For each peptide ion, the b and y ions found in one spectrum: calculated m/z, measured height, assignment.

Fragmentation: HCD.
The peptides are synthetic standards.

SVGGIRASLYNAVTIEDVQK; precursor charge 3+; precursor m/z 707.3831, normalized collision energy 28
(147.113,10) [y1] (187.108,15) [b2] (275.171,6) [y2] (301.151,1) [b4] (374.240,7) [y3]
(416.724,2) [y7 2+] (489.267,9) [y4] (501.777,2) [y9 2+] (502.780,2) [b10 2+] (559.801,20) [b11 2+]
(595.320,46) [b12 2+] (618.309,25) [y5] (640.330,2) [y11 2+] (644.854,3) [b13 2+] (695.378,7) [b14 2+]
(728.405,4) [b8] (731.393,27) [y6] (832.441,100) [y7] (841.489,21) [b9] (923.489,2) [b18 2+]
(931.509,26) [y8] (967.521,21) [y18 2+] (1002.547,12) [y9] (1004.552,26) [b10] (1116.589,7) [y10]
(1118.595,9) [b11] (1189.632,21) [b12] (1288.701,2) [b13]

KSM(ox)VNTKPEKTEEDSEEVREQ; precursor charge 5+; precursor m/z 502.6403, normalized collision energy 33
(147.076,75) [y1] (216.134,4) [b2] (363.170,4) [b3] (403.215,6) [b7 2+] (432.220,89) [y3]
(462.238,6) [b4] (506.920,8) [b13 3+] (516.263,9) [b9 2+] (531.289,100) [y4] (545.263,30) [b14 3+]
(574.273,30) [b15 3+] (576.281,10) [b5] (611.622,6) [y15 3+] (617.288,16) [b16 3+] (660.331,58) [y5]
(677.329,17) [b6] (695.356,9) [b12 2+] (759.877,16) [b13 2+] (805.424,11) [b7] (817.391,10) [b14 2+]
(860.907,8) [b15 2+]

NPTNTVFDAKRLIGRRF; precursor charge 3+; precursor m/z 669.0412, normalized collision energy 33
(166.086,29) [y1] (212.103,46) [b2] (313.151,20) [b3] (322.187,10) [y2] (427.194,4) [b4]
(459.293,5) [y7 2+] (528.241,5) [b5] (558.859,76) [y9 2+] (616.373,20) [y10 2+] (689.907,71) [y11 2+]
(739.441,48) [y12 2+] (789.965,64) [y13 2+] (846.986,100) [y14 2+] (897.510,91) [y15 2+] (946.037,14) [y16 2+]

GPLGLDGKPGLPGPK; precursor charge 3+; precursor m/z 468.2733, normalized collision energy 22
(147.113,2) [y1] (155.081,27) [b2] (268.166,13) [b3] (325.187,3) [b4] (333.203,14) [y7 2+]
(369.711,2) [b8 2+] (398.240,4) [y4] (425.761,13) [y9 2+] (438.271,4) [b5] (446.748,1) [b10 2+]
(483.274,11) [y10 2+] (503.290,1) [b11 2+] (539.816,15) [y11 2+] (553.298,6) [b6] (568.327,100) [y12 2+]
(580.327,4) [b13 2+] (624.869,69) [y13 2+] (665.398,19) [y7] (738.414,2) [b8]

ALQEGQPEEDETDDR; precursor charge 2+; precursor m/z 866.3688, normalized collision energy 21
(313.187,17) [b3] (405.173,6) [y3] (442.230,15) [b4] (499.251,8) [b5] (506.221,6) [y4]
(627.310,53) [b6] (635.263,5) [y5] (750.290,5) [y6] (774.308,30) [y13 2+] (1105.428,100) [y9]
(1233.487,6) [y10] (1290.508,19) [y11] (1419.551,17) [y12]

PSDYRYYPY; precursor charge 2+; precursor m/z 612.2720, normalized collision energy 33
(182.081,3) [y1] (185.092,8) [b2] (279.134,100) [y2] (300.119,7) [b3] (310.145,5) [b5 2+]
(391.677,11) [b6 2+] (442.197,4) [y3] (473.209,9) [b7 2+] (521.735,7) [b8 2+] (619.283,17) [b5]
(761.362,8) [y5] (782.347,24) [b6] (924.425,55) [y6] (945.410,70) [b7] (1039.452,34) [y7]
(1126.484,86) [y8]

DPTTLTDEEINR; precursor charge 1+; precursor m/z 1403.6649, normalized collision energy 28
(175.119,3) [y1] (289.162,1) [y2] (402.246,3) [y3] (415.182,1) [b4] (528.266,1) [b5]
(531.289,4) [y4] (629.314,1) [b6] (660.331,18) [y5] (744.341,1) [b7] (775.358,1) [y6]
(873.384,1) [b8] (876.406,1) [y7] (989.490,1) [y8] (1002.426,2) [b9] (1090.537,1) [y9]
(1115.510,1) [b10] (1191.585,5) [y10] (1229.553,1) [b11] (1288.638,100) [y11]

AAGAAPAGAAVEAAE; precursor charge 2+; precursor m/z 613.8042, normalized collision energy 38
(143.081,25) [b2] (148.060,100) [y1] (200.103,50) [b3] (219.098,54) [y2] (271.140,55) [b4]
(290.135,5) [y3] (342.177,23) [b5] (419.177,1) [y4] (439.230,15) [b6] (510.267,9) [b7]
(567.289,17) [b8] (638.326,24) [b9] (709.363,32) [b10] (808.431,11) [b11] (885.431,2) [y10]
(937.474,7) [b12] (1008.511,1) [b13]

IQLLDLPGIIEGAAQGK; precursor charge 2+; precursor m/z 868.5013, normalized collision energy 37
(147.113,3) [y1] (204.134,11) [y2] (242.150,100) [b2] (332.193,11) [y3] (355.234,43) [b3]
(387.211,1) [y8 2+] (403.230,20) [y4] (468.318,7) [b4] (474.267,9) [y5] (520.790,3) [y11 2+]
(531.289,36) [y6] (583.345,13) [b5] (660.331,21) [y7] (691.388,2) [y14 2+] (696.429,1) [b6]
(773.415,16) [y8] (886.499,3) [y9] (943.521,6) [y10] (1040.573,58) [y11] (1153.658,6) [y12]
(1268.684,7) [y13] (1381.769,4) [y14]

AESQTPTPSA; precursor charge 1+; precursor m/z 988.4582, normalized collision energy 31
(177.087,2) [y2] (201.087,9) [b2] (274.140,100) [y3] (288.119,3) [b3] (375.187,9) [y4]
(416.178,4) [b4] (472.240,31) [y5] (517.225,15) [b5] (573.288,8) [y6] (614.278,3) [b6]
(715.326,5) [b7]

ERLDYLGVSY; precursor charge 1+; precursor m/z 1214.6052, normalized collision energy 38
(286.151,23) [b2] (399.235,7) [b3] (514.262,100) [b4] (677.325,13) [b5] (701.350,4) [y6]
(847.431,10) [b7] (946.499,9) [b8] (1033.531,15) [b9] (1085.563,12) [y9]

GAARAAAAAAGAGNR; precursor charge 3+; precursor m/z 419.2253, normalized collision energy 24
(129.066,5) [b2] (175.119,3) [y1] (200.103,2) [b3] (209.114,3) [y4 2+] (237.625,6) [y5 2+]
(273.143,15) [y6 2+] (285.161,5) [b7 2+] (308.662,5) [y7 2+] (320.680,20) [b8 2+] (346.183,25) [y3]
(356.198,40) [b9 2+] (356.204,40) [b4] (391.717,9) [b10 2+] (417.220,19) [y4] (420.228,11) [b11 2+]
(474.242,100) [y5] (498.278,5) [b6] (545.279,36) [y6] (564.305,2) [y13 2+] (569.315,17) [b7]
(616.316,8) [y7] (640.353,39) [b8] (687.353,2) [y8] (711.390,46) [b9] (782.427,4) [b10]
(839.448,3) [b11]